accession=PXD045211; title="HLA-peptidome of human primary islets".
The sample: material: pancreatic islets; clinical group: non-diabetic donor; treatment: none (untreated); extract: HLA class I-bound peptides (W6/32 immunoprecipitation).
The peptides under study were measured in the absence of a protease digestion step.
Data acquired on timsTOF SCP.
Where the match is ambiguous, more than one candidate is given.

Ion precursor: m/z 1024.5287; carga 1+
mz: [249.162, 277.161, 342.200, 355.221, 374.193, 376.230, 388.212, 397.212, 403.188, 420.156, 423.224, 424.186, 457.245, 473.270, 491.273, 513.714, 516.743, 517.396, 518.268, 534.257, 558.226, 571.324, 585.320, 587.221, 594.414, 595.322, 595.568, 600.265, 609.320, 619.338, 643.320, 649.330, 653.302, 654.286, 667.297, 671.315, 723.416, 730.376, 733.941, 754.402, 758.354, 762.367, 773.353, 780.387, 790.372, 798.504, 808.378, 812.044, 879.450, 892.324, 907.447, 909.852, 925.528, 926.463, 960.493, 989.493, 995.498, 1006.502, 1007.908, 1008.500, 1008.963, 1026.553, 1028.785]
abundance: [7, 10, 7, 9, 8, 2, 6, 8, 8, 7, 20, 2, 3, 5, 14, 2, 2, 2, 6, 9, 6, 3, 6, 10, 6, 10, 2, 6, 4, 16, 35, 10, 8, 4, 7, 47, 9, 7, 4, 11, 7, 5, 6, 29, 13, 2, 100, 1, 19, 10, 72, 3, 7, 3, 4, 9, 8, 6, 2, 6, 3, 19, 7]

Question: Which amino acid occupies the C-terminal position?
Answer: Valine (V)

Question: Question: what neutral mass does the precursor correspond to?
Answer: 1023.521 Da. Working: subtract the proton mass 1.00728 from the m/z, then multiply by 1.

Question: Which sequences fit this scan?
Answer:
  LYEQHHVV 99%

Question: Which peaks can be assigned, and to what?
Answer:
249.16	a2
277.16	b2
374.19	internal HHV
403.19	internal QHH
473.27	y4-H2O
491.27	y4
534.26	b4
558.23	internal YEQH
619.34	y5
643.32	a5
653.30	b5-H2O
654.29	b5-NH3
671.32	b5
730.38	y6-H2O
780.39	a6
790.37	b6-H2O
808.38	b6
879.45	a7
907.45	b7
1006.50	prec-H2O

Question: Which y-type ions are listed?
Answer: y4 and y5.